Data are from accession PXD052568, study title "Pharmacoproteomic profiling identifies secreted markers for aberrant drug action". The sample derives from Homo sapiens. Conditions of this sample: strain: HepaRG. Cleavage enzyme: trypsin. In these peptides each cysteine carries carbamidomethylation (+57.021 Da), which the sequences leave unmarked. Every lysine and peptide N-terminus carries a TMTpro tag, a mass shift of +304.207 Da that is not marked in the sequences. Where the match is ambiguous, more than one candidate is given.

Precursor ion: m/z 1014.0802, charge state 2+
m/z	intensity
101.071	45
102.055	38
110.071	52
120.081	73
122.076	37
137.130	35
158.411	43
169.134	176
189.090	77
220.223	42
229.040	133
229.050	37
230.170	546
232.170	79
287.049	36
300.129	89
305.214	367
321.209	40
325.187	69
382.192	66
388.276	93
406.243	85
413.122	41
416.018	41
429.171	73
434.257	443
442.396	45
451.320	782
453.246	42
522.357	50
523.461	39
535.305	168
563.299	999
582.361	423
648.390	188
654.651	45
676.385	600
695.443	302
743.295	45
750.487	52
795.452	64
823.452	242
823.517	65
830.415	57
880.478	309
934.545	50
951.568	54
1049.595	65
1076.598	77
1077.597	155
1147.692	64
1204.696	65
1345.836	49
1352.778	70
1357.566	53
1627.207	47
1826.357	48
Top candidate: EEIFGPVQQIMK, 0.99
Precursor mass error: +2.0 ppm
Protein match: Aldehyde dehydrogenase 1A1 (ALDH1A1, P00352)
Location: 399-410
Measured neutral mass: 2026.146 Da
Residues whose order the peaks leave open: P6-V7
Explained peaks: 101.071 (Imm-Q), 102.055 (Imm-E), 120.081 (Imm-F), 305.214 (cleaved tag), 325.187 (int(PVQ)), 434.257 (b1+), 451.320 (y1+), 453.246 (int(PVQQ)), 535.305 (a2+), 563.299 (b2+), 582.361 (y2+), 648.390 (a3+), 676.385 (b3+), 695.443 (y3+), 823.452 (b4+), 880.478 (b5+), 934.545 (y5-NH3+), 951.568 (y5+), 1076.598 (b7+), 1147.692 (y7+), 1204.696 (y8+)